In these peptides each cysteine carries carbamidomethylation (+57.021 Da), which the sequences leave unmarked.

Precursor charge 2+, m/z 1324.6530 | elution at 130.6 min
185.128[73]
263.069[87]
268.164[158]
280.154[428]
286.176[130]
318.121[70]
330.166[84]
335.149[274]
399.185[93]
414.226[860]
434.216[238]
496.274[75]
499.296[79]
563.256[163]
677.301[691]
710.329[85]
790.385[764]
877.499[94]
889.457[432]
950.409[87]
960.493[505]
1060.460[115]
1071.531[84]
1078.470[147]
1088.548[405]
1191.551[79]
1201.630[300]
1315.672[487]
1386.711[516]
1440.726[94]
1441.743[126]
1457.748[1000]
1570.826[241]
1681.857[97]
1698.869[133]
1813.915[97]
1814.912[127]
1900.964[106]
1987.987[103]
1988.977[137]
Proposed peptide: IATLDM[Oxidation]SSDQIAANLQAVINEVCR, 99%
Chemical formula: C109H186N32O40S2
Calculated monoisotopic mass: 2647.2946 Da
Precursor mass error: -1.2 ppm
Explained intensity: 81%
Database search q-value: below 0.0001
Precursor neutral mass: 2647.291 Da
Peak labels: 335.149: y2 +CR | 434.216: y3 +V | 563.256: y4 +E | 677.301: y5 +N | 790.385: y6 +I | 889.457: y7 +V | 960.493: y8 +A | 1088.548: y9 +Q | 1201.630: y10 +L | 1315.672: y11 +N | 1386.711: y12 +A | 1457.748: y13 +A | 1570.826: y14 +I | 1813.915: y16 +DQ | 1900.964: y17 +S | 1987.987: y18 +S | 185.128: b2 +IA | 286.176: b3 +T | 950.409: b9 | 1078.470: b10 +Q | 1191.551: b11 +I | 318.121: y2-NH3 | 1071.531: y9-NH3 | 1440.726: y13-NH3 | 1681.857: y15-NH3 | 268.164: b3-H2O | 496.274: b5-H2O | 1060.460: b10-H2O | 263.069: int. DM[Oxidation] | 330.166: int. TLD | 1814.912: y16+i | 1988.977: y18+i

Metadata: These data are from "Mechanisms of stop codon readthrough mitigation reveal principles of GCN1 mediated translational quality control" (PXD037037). Species listed for the study: Caenorhabditis elegans and Homo sapiens. enzyme=trypsin. The instrument in this experiment was Q Exactive HF; ions were fragmented by HCD.